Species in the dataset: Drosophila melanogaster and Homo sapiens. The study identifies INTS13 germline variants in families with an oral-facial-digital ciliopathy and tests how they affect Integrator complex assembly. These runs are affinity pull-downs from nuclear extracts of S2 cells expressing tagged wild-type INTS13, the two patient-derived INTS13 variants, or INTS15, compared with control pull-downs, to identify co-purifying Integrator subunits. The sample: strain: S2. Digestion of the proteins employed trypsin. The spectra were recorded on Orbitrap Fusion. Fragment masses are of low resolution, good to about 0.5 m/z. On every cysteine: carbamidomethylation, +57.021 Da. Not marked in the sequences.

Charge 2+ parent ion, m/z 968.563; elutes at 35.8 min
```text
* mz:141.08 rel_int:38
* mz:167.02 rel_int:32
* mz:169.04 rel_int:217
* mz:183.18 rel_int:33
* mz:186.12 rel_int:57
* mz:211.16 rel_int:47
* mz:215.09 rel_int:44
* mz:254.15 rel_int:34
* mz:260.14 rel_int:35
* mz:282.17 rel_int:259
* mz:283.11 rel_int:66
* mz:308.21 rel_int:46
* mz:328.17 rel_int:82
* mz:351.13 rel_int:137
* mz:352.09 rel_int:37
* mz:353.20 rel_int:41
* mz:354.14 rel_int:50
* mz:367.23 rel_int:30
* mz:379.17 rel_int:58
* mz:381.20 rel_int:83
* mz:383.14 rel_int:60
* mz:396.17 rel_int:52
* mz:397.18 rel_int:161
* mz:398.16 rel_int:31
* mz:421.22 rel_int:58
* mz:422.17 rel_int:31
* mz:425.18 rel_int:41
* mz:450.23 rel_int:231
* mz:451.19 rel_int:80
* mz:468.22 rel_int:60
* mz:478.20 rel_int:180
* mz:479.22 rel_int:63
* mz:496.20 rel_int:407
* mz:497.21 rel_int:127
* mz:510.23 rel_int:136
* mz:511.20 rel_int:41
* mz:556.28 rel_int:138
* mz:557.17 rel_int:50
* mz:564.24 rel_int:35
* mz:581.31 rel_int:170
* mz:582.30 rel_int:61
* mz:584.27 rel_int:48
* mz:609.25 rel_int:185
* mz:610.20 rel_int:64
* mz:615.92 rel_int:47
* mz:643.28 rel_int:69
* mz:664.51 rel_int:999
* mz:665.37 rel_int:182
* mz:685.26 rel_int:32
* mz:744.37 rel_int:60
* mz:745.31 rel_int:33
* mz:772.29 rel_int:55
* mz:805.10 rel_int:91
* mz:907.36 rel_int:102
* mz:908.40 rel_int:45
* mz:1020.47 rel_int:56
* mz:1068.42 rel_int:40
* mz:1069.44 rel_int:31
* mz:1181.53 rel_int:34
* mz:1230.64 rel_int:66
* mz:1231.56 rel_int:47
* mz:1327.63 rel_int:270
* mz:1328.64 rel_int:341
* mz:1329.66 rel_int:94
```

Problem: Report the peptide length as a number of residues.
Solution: It contains 18 residues.

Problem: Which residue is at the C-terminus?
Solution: Lysine, i.e. K.

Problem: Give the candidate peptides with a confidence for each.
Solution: VDLPALPPLLYTSPAQLK
Confidence: 99%

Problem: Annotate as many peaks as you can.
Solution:
| m/z | ion |
|---|---|
| 260.14 | y(2) |
| 556.28 | y(5) |
| 643.28 | y(6) |
| 744.37 | y(7) |
| 907.36 | y(8) |
| 1020.47 | y(9) |
| 1230.64 | y(11) |
| 615.92 | y(11)(2+) |
| 1327.63 | y(12) |
| 664.51 | y(12)(2+) |
| 805.10 | y(15)(2+) |
| 215.09 | b(2) |
| 328.17 | b(3) |
| 425.18 | b(4) |
| 496.20 | b(5) |
| 609.25 | b(6) |
| 478.20 | b(5)-H2O |
| 397.18 | a(4) |
| 468.22 | a(5) |
| 581.31 | a(6) |
| 497.21 | b(5) M+1 |
| 557.17 | y(5) M+1 |
| 610.20 | b(6) M+1 |
| 745.31 | y(7) M+1 |
| 908.40 | y(8) M+1 |
| 1231.56 | y(11) M+1 |

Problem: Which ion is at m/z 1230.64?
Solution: m/z: 1230.64 | Ion: y(11) | Description: the last 11 residues (PLLYTSPAQLK), charge 1+

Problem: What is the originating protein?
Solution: LD40415p (Dmel\CG14005, Q9VMM4, Drosophila melanogaster), residues 123 to 140.

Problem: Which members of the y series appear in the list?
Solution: y2, y5, y6, y7, y8, y9, y11, y12 and y15.

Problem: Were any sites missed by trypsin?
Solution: No site was missed.